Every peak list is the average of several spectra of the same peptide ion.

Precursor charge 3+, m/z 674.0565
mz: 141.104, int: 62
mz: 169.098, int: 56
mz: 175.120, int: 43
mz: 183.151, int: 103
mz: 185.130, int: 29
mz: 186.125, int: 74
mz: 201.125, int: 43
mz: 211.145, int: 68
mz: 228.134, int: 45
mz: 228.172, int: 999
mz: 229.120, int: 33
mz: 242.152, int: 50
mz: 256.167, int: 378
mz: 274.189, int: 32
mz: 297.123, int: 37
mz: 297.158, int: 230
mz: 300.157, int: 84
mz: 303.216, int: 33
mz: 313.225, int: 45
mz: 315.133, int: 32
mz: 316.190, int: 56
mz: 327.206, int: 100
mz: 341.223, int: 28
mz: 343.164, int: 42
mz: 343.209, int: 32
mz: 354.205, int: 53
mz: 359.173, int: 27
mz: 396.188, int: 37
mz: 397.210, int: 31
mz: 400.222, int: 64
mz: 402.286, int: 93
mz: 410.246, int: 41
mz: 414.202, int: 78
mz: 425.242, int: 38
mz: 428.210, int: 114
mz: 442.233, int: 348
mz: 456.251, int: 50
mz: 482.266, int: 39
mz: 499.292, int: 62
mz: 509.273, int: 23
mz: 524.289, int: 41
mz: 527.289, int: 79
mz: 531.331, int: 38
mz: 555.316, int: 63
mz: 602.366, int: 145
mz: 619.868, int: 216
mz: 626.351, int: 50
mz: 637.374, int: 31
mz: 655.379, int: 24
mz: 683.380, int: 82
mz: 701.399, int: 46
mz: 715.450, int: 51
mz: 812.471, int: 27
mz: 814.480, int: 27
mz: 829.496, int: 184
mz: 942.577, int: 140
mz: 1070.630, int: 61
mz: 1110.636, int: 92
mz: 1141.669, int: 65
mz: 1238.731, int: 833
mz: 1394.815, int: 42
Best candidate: [Carbamidomethyl]-VVADIAGVPAQINIAEVRK (confidence 99%)
Formula: C89H154N26O27
Matched intensity: 79%
Bonds covered: 16 of 18
Species: Escherichia coli
Identified fragments: 141.104: int. PA-CO, 169.098: int. PA, 185.130: int. IA, 201.125: int. DI-CO, 228.134: int. IN, 228.172: a2, 229.120: int. DI, 242.152: int. QI, 256.167: b2, 297.158: int. PAQ, 300.157: int. ADI, 303.216: y2, 327.206: b3, 341.223: int. INI, 402.286: y3, 410.246: int. PAQI, 428.210: int. NIAE, 442.233: b4, 524.289: int. PAQIN, 531.331: y4, 555.316: b5, 602.366: y5, 619.868: y11++, 626.351: b6, 637.374: int. PAQINI, 655.379: a7, 683.380: b7, 715.450: y6, 812.471: y7-NH3, 829.496: y7, 942.577: y8, 1070.630: y9, 1141.669: y10, 1238.731: y11, 1394.815: y13

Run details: Species: Escherichia coli. Fragmentation was carried out by HCD.